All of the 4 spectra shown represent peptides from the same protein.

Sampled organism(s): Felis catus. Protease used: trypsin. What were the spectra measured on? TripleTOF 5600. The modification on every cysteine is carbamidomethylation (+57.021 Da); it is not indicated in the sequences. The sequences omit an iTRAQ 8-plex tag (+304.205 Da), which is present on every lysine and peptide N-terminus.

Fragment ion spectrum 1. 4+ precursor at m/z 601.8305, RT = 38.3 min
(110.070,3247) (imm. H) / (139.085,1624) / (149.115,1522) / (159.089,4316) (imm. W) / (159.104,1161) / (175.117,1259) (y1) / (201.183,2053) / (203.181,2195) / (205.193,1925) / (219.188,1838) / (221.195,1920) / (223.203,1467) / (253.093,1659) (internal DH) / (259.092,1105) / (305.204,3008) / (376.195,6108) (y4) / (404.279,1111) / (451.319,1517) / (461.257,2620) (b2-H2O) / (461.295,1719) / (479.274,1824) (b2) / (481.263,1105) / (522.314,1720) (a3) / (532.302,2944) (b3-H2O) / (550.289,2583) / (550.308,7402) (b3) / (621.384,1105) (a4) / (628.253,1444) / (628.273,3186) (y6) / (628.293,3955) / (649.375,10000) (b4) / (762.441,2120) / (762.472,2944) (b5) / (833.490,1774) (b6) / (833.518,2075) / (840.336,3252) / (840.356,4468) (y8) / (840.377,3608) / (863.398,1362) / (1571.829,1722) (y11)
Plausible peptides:
1. SSAVLAWLKPDHDGGSR, probability 0.99

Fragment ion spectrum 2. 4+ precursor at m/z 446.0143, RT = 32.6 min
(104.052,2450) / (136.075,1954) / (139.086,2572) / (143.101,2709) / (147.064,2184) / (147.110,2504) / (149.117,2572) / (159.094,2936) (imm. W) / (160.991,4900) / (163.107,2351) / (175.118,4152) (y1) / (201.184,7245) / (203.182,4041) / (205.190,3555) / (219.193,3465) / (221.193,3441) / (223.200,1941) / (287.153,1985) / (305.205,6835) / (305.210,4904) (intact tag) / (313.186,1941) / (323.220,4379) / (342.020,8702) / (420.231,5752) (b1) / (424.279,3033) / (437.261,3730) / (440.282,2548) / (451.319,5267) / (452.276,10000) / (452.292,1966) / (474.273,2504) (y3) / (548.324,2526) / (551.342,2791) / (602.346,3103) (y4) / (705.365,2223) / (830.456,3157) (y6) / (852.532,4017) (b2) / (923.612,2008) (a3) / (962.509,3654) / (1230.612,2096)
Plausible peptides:
1. DKVEVQWLR, probability 0.99

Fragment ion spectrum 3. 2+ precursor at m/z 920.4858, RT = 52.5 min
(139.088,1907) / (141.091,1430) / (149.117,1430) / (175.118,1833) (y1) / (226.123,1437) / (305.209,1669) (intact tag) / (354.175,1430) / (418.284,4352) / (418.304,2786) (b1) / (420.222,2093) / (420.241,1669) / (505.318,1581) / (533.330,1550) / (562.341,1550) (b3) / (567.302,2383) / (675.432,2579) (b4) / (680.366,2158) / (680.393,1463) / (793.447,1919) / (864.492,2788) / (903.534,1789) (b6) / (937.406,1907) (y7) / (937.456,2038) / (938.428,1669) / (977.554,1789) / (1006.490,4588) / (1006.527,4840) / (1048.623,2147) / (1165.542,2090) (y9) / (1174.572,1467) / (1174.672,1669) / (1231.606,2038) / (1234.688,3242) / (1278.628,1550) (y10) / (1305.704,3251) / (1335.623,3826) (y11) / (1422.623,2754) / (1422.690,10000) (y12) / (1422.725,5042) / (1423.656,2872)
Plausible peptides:
1. ISGLVEGTMYYFR, probability 0.99

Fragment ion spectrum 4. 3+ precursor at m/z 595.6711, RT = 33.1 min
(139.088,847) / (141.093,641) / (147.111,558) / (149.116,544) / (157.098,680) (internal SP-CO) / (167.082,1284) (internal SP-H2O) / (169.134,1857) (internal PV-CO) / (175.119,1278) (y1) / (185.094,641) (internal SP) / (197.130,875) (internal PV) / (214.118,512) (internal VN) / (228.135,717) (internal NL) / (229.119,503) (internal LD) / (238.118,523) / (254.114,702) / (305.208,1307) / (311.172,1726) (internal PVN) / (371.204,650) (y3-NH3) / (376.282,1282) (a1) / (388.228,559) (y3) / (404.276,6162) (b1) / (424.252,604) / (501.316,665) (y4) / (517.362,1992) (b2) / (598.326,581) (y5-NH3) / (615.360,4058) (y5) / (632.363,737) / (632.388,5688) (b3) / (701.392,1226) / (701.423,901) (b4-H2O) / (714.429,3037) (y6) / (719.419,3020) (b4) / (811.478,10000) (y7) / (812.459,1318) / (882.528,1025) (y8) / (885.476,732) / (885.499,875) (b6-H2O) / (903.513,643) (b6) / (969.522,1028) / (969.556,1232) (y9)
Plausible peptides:
1. VLDSPSAPVNLNVR, probability 0.99

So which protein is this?
Titin (TTN, A0ABI8A553).